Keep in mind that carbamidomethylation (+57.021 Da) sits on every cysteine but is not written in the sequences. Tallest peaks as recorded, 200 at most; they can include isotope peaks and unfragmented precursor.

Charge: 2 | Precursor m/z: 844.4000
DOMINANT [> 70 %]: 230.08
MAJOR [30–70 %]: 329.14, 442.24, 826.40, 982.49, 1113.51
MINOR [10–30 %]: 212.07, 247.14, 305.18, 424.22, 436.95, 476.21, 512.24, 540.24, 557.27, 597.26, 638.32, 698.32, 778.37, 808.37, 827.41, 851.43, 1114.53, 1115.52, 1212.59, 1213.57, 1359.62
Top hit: DNVFVMMNVATQYR - very high
Modifications: none
Monoisotopic mass: 1686.7858 Da
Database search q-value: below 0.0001
Observed mass: 1686.785 Da
Residues whose order the peaks leave open: D1-N2, N8-V9, A10-R14
Explained peaks:
mz,ion
212.07,b(2)-H2O
230.08,b(2)
329.14,b(3)
476.21,b(4)
557.27,y(9)++
638.32,y(5)
778.37,y(13)-NH3++
851.43,y(7)
982.49,y(8)
1113.51,y(9)
1212.59,y(10)

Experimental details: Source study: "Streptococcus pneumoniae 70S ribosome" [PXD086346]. Sample origin: Streptococcus pneumoniae TIGR4. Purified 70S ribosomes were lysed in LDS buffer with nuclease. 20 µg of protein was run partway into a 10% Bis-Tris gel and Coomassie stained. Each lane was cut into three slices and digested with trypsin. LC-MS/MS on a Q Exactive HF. Recorded for this sample: strain: TIGR4; material: purified 70S ribosome; genotype: wild type; extract: in-gel trypsin digest, three gel slices. Proteolysis was carried out with trypsin. Measurements were performed with Q Exactive HF as the instrument.